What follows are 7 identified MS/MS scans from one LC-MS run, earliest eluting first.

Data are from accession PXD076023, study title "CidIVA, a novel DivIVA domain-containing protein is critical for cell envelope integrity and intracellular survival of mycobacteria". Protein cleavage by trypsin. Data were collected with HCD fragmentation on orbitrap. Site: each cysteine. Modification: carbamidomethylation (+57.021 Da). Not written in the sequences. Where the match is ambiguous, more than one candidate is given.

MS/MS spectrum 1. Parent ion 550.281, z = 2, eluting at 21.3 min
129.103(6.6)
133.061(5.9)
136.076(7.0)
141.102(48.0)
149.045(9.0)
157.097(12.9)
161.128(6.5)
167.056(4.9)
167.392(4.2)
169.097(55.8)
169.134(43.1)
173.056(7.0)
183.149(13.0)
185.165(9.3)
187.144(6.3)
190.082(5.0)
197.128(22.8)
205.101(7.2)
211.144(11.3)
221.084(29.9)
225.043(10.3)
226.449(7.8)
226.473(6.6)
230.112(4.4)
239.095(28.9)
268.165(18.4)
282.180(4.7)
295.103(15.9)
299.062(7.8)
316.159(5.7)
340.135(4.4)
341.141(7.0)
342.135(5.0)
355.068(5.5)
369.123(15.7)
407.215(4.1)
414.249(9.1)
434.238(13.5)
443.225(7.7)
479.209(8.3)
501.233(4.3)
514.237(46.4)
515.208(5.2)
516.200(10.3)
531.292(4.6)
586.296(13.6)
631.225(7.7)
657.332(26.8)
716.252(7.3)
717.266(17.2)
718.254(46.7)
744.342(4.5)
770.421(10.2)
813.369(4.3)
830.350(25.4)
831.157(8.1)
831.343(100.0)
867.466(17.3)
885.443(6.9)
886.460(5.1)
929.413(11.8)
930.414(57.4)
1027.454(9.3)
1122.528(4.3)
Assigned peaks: 414.25 (y4); 586.30 (y6); 657.33 (y7); 770.42 (y8); 867.47 (y9); 434.24 (y9++); 443.23 (b4); 205.10 (a2)
Peptide: TMPLAGDAPAR (fairly confident, 90%)

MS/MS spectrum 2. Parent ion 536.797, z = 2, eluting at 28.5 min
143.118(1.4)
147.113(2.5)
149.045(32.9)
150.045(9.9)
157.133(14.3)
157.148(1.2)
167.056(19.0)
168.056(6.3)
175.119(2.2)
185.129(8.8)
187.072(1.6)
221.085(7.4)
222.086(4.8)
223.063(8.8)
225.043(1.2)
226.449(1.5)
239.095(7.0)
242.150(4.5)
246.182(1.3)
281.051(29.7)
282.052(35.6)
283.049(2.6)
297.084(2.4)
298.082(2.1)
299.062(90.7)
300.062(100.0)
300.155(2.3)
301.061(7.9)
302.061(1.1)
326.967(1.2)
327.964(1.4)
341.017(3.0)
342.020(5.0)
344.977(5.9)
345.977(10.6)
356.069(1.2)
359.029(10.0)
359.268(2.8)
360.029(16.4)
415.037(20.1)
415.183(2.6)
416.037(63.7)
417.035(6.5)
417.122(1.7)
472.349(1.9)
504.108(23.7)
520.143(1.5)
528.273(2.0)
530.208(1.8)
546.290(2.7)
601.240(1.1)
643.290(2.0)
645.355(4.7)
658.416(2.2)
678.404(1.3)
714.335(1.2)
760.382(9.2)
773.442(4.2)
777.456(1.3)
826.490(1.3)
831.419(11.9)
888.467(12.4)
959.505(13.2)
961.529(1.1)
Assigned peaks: 147.11 (y1); 246.18 (y2); 359.27 (y3); 472.35 (y4); 658.42 (y6); 773.44 (y7); 888.47 (y8); 959.51 (y9); 185.13 (b2); 300.16 (b3); 415.18 (b4); 714.34 (b7); 157.13 (a2)
Peptide: IADDGELLVK (fairly confident, 90%)

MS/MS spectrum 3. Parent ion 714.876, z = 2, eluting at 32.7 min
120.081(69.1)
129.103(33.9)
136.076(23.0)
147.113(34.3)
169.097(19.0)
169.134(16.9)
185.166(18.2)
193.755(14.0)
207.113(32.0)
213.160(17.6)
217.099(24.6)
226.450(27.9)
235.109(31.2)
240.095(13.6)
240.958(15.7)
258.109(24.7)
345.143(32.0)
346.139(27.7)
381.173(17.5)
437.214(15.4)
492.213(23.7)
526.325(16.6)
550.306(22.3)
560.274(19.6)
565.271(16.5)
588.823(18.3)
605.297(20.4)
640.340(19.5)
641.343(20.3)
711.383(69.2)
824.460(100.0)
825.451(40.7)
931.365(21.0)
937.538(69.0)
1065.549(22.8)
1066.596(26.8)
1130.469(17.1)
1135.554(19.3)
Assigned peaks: 147.11 (y1); 640.34 (y5); 711.38 (y6); 824.46 (y7); 937.54 (y8); 641.34 (y11++); 235.11 (b2); 492.21 (b4); 605.30 (b5); 129.10 (y1-H2O); 588.82 (y10-H2O++); 217.10 (b2-H2O); 346.14 (b3-H2O); 207.11 (a2); 258.11 (int EQ); 345.14 (int SEQ); 437.21 (int LADH); 120.08 (imm F)
Peptide: FSEQLLADHLQK (confident, 99%)

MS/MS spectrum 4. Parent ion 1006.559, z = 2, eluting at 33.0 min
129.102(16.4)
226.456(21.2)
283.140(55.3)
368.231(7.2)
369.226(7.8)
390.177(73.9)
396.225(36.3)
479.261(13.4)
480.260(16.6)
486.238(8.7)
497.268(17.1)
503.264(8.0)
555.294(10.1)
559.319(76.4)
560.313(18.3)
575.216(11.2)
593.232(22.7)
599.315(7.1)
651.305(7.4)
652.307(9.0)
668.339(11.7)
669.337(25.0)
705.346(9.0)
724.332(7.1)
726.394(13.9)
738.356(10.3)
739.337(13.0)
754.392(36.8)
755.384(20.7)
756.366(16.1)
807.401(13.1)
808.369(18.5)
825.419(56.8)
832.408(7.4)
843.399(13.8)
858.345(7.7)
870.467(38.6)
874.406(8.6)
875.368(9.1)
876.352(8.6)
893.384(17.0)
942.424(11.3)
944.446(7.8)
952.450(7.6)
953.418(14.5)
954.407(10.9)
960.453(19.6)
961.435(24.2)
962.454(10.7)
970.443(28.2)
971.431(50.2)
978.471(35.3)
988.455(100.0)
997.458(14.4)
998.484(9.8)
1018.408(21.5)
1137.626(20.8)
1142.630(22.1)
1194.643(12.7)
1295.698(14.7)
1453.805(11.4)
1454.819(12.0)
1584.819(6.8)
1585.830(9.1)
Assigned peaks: 559.32 (y5); 870.47 (y8); 1137.63 (y11); 1194.64 (y12); 1295.70 (y13); 1584.82 (y16); 1142.63 (b12); 560.31 (y11-H2O++); 1585.83 (y16 iso1)
Peptide: KVTVSTTTGPGIPVDPSVTR (fairly confident, 90%)

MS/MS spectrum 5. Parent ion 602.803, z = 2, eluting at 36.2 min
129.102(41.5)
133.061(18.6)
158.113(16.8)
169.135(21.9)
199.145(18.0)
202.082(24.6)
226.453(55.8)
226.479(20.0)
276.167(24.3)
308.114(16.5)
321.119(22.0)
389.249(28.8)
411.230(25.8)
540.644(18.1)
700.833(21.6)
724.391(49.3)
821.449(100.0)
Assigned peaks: 276.17 (y2); 389.25 (y3); 724.39 (y6); 821.45 (y7); 411.23 (y7++); 202.08 (int SN)
Peptide: [Gln->pyro-Glu]-QASNPSTFLTR (fairly confident, 90%)

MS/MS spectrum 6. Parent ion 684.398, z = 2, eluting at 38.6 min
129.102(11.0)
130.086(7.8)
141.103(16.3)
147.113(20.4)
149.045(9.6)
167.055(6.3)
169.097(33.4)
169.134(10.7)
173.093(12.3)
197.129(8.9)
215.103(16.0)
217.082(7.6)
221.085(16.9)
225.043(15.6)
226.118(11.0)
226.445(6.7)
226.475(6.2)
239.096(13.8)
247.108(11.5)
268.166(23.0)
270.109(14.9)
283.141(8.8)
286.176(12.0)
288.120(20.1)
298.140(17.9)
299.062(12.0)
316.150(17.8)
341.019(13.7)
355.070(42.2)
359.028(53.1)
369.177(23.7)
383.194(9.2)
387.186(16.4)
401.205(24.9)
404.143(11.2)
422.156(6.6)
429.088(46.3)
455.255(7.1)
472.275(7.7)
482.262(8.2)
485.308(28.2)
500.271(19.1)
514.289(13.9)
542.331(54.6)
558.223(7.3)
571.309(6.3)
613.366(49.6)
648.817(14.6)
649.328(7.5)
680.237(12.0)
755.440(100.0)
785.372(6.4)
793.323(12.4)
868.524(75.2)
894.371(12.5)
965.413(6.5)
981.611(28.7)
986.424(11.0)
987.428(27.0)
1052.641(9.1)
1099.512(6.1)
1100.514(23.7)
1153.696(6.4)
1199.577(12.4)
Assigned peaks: 147.11 (y1); 485.31 (y4); 542.33 (y5); 868.52 (y9); 981.61 (y10); 1052.64 (y11); 1153.70 (y12); 215.10 (b2); 316.15 (b3); 387.19 (b4); 500.27 (b5); 755.44 (b8); 129.10 (y1-H2O); 130.09 (y1-NH3); 298.14 (b3-H2O); 369.18 (b4-H2O); 482.26 (b5-H2O); 472.28 (a5); 173.09 (int TA); 217.08 (int DT); 226.12 (int PQ); 268.17 (int TAL-H2O); 270.11 (int DTA-H2O); 283.14 (int GPQ); 286.18 (int TAL); 288.12 (int DTA); 401.21 (int DTAL)
Peptide: VDTALLAAAGPQLK (confident, 99%)

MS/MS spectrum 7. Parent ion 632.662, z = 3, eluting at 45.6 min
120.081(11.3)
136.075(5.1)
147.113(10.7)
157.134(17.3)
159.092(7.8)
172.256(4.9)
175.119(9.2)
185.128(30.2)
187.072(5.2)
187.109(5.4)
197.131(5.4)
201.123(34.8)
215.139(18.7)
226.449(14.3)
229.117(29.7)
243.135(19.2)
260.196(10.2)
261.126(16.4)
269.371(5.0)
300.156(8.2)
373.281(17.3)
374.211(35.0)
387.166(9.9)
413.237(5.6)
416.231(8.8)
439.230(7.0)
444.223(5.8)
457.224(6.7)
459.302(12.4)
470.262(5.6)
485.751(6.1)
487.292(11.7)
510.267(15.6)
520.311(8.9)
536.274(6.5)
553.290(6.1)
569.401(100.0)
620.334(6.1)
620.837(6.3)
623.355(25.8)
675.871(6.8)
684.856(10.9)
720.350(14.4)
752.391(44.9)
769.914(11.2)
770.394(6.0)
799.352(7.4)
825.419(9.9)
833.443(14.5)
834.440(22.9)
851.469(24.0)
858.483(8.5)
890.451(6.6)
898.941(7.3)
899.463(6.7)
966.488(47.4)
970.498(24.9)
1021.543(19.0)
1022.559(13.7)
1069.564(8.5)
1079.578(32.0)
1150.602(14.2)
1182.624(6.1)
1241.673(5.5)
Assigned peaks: 175.12 (y1); 720.35 (y6); 833.44 (y7); 970.50 (y8); 485.75 (y8++); 1069.56 (y9); 620.33 (y11++); 684.86 (y12++); 769.91 (y14++); 834.44 (y15++); 898.94 (y16++); 229.12 (b2); 825.42 (y15-H2O++); 890.45 (y16-NH3++); 201.12 (a2); 300.16 (int EGI); 620.84 (y11++ iso1)
Peptide: VEEGIEGLVHISELSER (confident, 99%)
Probably mixed in: LALDVEIATYR (2+, m/z 632.35): 185.13 (b2); 413.24 (b4); 439.23 (y3); 510.27 (y4); 623.36 (y5); 752.39 (y6); 966.49 (y8); 1079.58 (y9); 1150.60 (y10)